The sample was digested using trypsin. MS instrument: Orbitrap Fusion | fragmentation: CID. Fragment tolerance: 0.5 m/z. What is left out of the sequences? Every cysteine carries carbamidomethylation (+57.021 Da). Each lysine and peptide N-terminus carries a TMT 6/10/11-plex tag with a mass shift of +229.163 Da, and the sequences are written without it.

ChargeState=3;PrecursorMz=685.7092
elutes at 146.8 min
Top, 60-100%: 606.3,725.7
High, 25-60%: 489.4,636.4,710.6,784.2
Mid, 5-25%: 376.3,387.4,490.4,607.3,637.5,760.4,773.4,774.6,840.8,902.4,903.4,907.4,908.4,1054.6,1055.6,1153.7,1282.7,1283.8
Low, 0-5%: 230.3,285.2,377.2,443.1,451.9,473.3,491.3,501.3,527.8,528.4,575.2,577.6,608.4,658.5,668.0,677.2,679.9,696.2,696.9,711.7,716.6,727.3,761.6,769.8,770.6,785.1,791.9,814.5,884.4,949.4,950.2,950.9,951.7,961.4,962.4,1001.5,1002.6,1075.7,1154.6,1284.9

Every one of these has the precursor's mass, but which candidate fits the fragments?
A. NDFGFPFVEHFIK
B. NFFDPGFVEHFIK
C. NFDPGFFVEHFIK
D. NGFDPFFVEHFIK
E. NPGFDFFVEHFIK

NFDPGFFVEHFIK, option C. A count of matched b and y ions gives 20 for A, 18 for B, 22 for C, 19 for D and 18 for E.

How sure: high
Marked peaks: y1 376.3, y1 isotope 377.2, y4 2+ 387.4, y2 489.4, y2 isotope 490.4, y6 2+ 501.3, b7 2+ 527.8, y7 2+ 575.2, b3 606.3, b3 isotope 607.3, y3 636.4, y3 isotope 637.5, y9 2+ 677.2, prec-H2O 3+ 679.9, b10 2+ 710.6, y10 2+ 725.7, b5 760.4, b5 isotope 761.6, y4 773.4, y4 isotope 774.6, b11 2+ 784.2, b12 2+ 840.8, y5 902.4, b6 907.4, y6 1001.5, b7 1054.6, b7 isotope 1055.6, b8 1153.7, b8 isotope 1154.6, b9 1282.7, b9 isotope 1283.8